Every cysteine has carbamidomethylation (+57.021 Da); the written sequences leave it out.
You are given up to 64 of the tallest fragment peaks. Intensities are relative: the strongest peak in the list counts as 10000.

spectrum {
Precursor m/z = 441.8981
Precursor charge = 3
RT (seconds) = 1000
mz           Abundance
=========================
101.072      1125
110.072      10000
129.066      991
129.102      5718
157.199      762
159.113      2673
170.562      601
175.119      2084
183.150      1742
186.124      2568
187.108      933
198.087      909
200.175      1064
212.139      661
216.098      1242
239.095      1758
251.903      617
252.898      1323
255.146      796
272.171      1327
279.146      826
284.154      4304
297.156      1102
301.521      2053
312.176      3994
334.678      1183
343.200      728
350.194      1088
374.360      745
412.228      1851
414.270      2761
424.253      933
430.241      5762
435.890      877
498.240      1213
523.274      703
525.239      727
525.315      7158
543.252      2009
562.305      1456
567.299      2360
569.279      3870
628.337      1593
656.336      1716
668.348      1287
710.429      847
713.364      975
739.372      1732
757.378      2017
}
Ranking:
- EGREAITHGTPR	firm
Elemental formula: C54H90N20O19 | Monoisotopic mass: 1322.6691 Da | Precursor error: +2.5 ppm | Cleavages seen: 6 of 11 | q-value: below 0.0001 | Observed mass: 1322.672 Da
Peak labels: [(110.072, "imm H"), (175.119, "y1"), (255.146, "y2-NH3"), (272.171, "y2"), (284.154, "y5^2+"), (334.678, "y6^2+"), (412.228, "y4-H2O"), (430.241, "y4"), (435.890, "p-H2O^3+"), (525.239, "b5-H2O"), (543.252, "b5"), (567.299, "y5"), (628.337, "a6"), (656.336, "b6"), (668.348, "y6"), (739.372, "b7-H2O"), (757.378, "b7")]

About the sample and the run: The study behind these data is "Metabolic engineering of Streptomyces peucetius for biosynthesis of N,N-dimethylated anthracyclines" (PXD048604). Organism of origin: Streptomyces peucetius subsp. caesius. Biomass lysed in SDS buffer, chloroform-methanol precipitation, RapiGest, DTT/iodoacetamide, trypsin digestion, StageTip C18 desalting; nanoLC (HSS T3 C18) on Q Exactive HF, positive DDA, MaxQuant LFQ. The peptides result from digestion with trypsin. MS2 spectra: HCD, acquired on Q Exactive HF.